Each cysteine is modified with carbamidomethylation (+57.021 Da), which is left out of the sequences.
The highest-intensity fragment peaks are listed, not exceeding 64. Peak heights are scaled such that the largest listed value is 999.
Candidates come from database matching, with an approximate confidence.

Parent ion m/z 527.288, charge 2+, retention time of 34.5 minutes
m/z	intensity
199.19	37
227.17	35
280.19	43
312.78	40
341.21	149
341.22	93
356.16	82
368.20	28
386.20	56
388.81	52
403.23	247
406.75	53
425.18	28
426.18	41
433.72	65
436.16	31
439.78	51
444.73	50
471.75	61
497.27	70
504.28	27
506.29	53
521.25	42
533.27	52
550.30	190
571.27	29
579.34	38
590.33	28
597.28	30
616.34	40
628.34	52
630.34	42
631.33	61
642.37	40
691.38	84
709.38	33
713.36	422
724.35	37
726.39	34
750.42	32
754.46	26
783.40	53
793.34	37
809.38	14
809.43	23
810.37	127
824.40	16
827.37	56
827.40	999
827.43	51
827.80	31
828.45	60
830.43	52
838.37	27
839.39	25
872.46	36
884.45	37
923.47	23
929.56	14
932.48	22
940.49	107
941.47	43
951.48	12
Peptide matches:
1. LINYFVER, 99%
Mods: none; Calculated monoisotopic mass: 1052.5655 Da; Bonds covered: 6 of 7; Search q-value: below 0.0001; From protein: Nitrogen assimilation regulatory protein ntrX (ntrX, A0A0H3C963); Protein positions: 320-327; Species: Caulobacter vibrioides; Precursor neutral mass: 1052.561 Da; Termini: one end was not made by the enzyme
Fragment assignments:
827.40  y6
713.36  y5
403.23  y3
550.30  y4
341.21  b3
810.37  y6-NH3
940.49  y7
386.20  y3-NH3
533.27  y4-NH3
227.17  b2
750.42  b6
425.18  int(NYF)
504.28  b4
923.47  y7-NH3

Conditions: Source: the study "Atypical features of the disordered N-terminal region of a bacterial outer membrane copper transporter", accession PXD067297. organism=Caulobacter vibrioides NA1000. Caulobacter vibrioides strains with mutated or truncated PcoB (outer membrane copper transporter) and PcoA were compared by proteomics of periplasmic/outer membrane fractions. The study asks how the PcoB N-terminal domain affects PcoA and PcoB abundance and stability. Conditions of this sample: strain: NA1000; medium: PYE. The peptides result from digestion with trypsin. Spectra were acquired on timsTOF Pro.